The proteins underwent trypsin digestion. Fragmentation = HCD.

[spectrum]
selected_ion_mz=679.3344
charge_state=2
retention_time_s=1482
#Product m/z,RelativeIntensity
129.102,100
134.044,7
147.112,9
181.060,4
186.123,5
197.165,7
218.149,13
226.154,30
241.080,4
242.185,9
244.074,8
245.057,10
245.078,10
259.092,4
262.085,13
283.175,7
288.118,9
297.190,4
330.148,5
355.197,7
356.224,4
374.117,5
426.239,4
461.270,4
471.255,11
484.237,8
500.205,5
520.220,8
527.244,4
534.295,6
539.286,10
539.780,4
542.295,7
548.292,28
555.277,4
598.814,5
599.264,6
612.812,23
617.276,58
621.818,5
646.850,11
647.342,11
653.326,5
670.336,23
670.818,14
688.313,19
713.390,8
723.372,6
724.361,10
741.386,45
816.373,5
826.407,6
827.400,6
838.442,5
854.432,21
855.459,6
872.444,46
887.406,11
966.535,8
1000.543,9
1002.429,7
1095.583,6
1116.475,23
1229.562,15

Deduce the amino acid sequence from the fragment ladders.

Precursor (2+) at m/z 679.3344: neutral mass 1356.654 Da.

y-ion ladder, read starting at the C-terminus, from H2O plus a proton (19.018):
y1 134.044: +115.026 = D
y? 520.220: +386.176 = a stretch that the mass alone does not identify
y? 617.276: +97.056 = P
y? 688.313: +71.037 = A
y? 816.373: +128.060 = Q
y? 887.406: +71.033 = A
y? 1002.429: +115.023 = D
y? 1116.475: +114.046 = N
y? 1229.562: +113.087 = L/I
Interval from the last y ion to the full peptide (MH+): 128.10 = K

b-ion ladder, read starting at the N-terminus, from a single proton (1.007):
b2 242.185: +241.178 = a mass that would fit K + L/I
b3 356.224: +114.039 = N
b4 471.255: +115.031 = D
b5 542.295: +71.040 = A
b7 741.386: +199.091 = a mass that would fit A + Q
b8 838.442: +97.056 = P
b9 966.535: +128.093 = K
b10 1095.583: +129.048 = E
Gap from the last b ion to MH+ - H2O: 244.07 = a mass that would fit D + E

Across the two ladders, b 1095.583 to the complement of y 134.044: 129.04 = E

The match is the peptide KLNDAQAPKEED. Its calculated mass is 1356.652 Da. These steps cannot tell L from I.

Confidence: 99%
Assignments: 134.044 is y1, 226.154 is PK internal, 241.080 is EE-H2O internal, 242.185 is b2, 245.078 is y2-H2O, 259.092 is EE internal, 297.190 is APK internal, 355.197 is PKE internal, 356.224 is b3, 374.117 is y3-H2O, 471.255 is b4, 484.237 is PKEE internal, 520.220 is y4, 539.286 is b10-H2O++, 539.780 is b10-NH3++, 542.295 is b5, 548.292 is b10++, 599.264 is y5-H2O, 612.812 is b11++, 617.276 is y5, 653.326 is b6-NH3, 670.818 is p-NH3++, 688.313 is y6, 713.390 is a7, 723.372 is b7-H2O, 724.361 is b7-NH3, 741.386 is b7, 816.373 is y7, 838.442 is b8, 887.406 is y8, 966.535 is b9, 1002.429 is y9, 1095.583 is b10, 1116.475 is y10, 1229.562 is y11